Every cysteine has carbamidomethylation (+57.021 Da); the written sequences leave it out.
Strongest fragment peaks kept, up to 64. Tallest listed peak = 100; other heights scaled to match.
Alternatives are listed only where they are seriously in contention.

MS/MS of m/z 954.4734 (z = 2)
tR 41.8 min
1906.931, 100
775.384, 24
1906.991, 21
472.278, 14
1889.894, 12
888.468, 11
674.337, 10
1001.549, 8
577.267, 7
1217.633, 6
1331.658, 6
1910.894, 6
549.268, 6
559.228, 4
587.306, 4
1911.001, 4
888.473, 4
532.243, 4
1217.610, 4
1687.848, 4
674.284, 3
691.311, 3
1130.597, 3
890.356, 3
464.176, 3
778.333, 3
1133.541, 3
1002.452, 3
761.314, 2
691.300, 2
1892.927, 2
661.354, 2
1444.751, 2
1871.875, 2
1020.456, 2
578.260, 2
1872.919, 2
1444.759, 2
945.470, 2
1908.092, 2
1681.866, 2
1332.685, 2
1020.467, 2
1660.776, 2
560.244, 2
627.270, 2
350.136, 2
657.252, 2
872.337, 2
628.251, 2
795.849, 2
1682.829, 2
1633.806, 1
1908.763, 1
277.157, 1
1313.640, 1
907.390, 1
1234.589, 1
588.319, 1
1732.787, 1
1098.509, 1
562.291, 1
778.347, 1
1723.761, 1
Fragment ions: 472.278 [y4], 587.306 [y5], 674.337 [y6], 775.384 [y7], 888.468 [y8], 1001.549 [y9], 1130.597 [y10], 1217.633 [y11], 1331.658 [y12], 1444.751 [y13], 1687.848 [y15], 350.136 [b3], 464.176 [b4], 577.267 [b5], 691.300 [b6], 778.333 [b7], 907.390 [b8], 1020.467 [b9], 1133.541 [b10], 1234.589 [b11], 1313.640 [y12-H2O], 560.244 [b5-NH3], 674.284 [b6-NH3], 761.314 [b7-NH3], 890.356 [b8-NH3], 1002.452 [b9-H2O], 549.268 [a5], 945.470 [parent-H2O^2+]
Rank 1: GYENLNSELLTSDPVEK
Confidence: 0.99
Mods: none; Chemical formula: C82H130N20O32; Theoretical neutral mass: 1906.9160 Da; Precursor error: +8.5 ppm; Explained intensity: 40%; Bond coverage: 12 of 16; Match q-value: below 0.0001; Neutral mass: 1906.932 Da; Residues whose order the peaks leave open: G1-Y2, P14-K17

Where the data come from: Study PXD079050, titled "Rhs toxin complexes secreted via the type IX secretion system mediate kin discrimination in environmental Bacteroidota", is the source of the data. Organism of origin: Chryseobacterium nematophagum. Overnight culture supernatants were filtered and proteins precipitated with TCA, then digested with trypsin by FASP. Peptides were run by nanoLC on a C18 Aurora column coupled to a timsTOF HT in DDA-PASEF mode. Recorded for this sample: material: culture supernatant (secreted proteins); time: overnight culture; extract: TCA precipitation. Proteins were proteolysed with trypsin. Mass spectrometer: timsTOF HT.